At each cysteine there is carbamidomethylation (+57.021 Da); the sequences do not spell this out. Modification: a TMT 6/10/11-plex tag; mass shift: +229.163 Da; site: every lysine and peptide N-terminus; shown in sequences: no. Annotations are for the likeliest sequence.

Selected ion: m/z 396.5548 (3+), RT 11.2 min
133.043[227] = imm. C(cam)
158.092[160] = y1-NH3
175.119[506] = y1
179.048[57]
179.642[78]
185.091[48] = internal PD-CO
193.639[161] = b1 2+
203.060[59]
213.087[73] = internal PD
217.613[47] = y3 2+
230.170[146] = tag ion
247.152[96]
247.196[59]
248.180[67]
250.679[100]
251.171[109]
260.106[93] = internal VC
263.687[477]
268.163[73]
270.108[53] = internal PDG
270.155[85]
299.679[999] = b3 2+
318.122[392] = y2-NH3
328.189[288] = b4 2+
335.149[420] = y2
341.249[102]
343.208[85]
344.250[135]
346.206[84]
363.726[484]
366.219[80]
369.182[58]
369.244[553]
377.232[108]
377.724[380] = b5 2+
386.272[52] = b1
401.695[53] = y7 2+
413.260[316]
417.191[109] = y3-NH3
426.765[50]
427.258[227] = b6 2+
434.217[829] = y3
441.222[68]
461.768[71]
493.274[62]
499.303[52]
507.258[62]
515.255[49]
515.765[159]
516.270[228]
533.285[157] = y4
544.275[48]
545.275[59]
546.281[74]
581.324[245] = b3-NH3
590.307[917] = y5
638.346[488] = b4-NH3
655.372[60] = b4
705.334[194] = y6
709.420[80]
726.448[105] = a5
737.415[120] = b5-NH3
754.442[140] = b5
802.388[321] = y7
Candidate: RPDGVVCR
Conf.: 99%
Alternative assignments: none in contention
Modified residues: only the fixed ones
Elemental formula: C46[13C]4H87N16[15N]O14S
Precursor mass error: -1.5 ppm
Bonds covered: 7 of 7
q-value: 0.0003

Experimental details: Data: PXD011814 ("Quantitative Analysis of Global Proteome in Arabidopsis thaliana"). The sample material stems from Arabidopsis thaliana. Sample conditions: material: seedling. The enzyme used for digestion was trypsin. Fragmentation was carried out by HCD, with Q Exactive as the instrument.